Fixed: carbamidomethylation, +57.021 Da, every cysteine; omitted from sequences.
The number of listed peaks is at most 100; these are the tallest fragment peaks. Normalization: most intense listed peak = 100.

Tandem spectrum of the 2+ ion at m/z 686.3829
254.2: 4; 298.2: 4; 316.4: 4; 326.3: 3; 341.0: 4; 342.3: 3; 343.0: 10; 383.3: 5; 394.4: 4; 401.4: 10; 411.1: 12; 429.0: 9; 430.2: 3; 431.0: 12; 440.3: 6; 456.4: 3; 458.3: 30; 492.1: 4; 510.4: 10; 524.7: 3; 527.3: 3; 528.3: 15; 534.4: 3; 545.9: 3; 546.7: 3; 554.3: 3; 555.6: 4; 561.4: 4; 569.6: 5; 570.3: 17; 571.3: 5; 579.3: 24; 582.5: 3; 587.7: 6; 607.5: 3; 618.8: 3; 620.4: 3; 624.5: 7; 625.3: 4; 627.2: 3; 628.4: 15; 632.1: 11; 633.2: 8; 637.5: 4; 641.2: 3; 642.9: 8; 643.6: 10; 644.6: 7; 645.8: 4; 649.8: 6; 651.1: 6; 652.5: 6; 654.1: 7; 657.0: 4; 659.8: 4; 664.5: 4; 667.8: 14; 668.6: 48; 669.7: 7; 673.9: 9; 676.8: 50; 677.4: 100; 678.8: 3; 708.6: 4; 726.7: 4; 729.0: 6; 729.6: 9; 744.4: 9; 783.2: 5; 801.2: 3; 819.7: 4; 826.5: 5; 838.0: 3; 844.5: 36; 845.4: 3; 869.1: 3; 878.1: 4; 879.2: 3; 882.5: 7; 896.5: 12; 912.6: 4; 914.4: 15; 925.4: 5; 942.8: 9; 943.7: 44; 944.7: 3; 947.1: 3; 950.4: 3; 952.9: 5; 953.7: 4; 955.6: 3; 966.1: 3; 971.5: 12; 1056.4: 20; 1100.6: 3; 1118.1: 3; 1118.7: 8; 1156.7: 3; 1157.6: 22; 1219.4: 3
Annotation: 254.2 is y2, 298.2 is b3-H2O, 401.4 is y3 or a4, 411.1 is b4-H2O, 440.3 is y4-H2O, 458.3 is y4, 510.4 is b5-H2O, 528.3 is b5, 554.3 is y5-NH3, 570.3 is y11-H2O++, 579.3 is y11++, 628.4 is y6, 643.6 is b6, 677.4 is p-H2O++, 729.6 is y7, 744.4 is b7, 826.5 is y8-H2O, 844.5 is y8, 845.4 is y8 isotope, 896.5 is b9-H2O, 914.4 is b9, 943.7 is y9, 944.7 is y9 isotope, 971.5 is b10, 1056.4 is y10, 1100.6 is b11-H2O, 1118.7 is b11, 1157.6 is y11
Call: TLTIVDTGIGM(+15.99)TK(+6.02)
Confidence: 0.45
Other contenders: TLTLVDTGIGM(+15.99)TK(+6.02), 0.45
Mass alone cannot separate the I and L versions.
Neutral mass: 1370.751 Da

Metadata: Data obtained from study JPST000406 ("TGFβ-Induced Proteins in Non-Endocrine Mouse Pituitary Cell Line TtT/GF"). Taxon: Mus musculus. enzyme=trypsin. These spectra were measured on LTQ Orbitrap. MS2 resolution: low (0.5 m/z tolerance).